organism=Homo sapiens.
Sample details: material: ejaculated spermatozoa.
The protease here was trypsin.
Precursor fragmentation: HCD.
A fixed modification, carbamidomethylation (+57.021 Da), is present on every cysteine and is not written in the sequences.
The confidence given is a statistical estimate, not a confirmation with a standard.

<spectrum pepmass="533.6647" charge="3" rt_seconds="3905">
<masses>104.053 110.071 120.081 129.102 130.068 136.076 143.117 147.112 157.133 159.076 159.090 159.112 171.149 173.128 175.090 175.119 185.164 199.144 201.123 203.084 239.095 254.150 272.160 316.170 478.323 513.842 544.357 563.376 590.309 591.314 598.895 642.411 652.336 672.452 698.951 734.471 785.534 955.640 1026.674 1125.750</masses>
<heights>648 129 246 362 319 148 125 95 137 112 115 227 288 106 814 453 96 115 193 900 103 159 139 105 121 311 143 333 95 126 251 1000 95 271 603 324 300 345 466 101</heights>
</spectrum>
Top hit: MAISAVAGILKQLKR
How sure: 99%
PTMs: none | Calculated mass: 1597.9702 Da | Precursor mass error: +1.3 ppm | Share of listed intensity explained: 74% | Bond coverage: 11 of 14 | Source protein: Proteasome activator complex subunit 4 (PSME4, Q14997) | Protein's organism: Homo sapiens | Residues the ladder does not order: G8-I9, Q12-K14
Ion assignments:
642.411: y12^2
203.084: b2
175.090: a2
104.053: Imm-M
698.951: y13^2
1026.674: y9
175.119: y1
955.640: y8
563.376: y10^2
734.471: y14^2
513.842: y9^2
785.534: y6
672.452: y5
598.895: y11^2
201.123: int. IS
254.150: int. AIS-H2O
544.357: y4
272.160: int. AIS
478.323: y8^2
159.076: int. SA
173.128: int. IS-CO
316.170: b3
1125.750: y10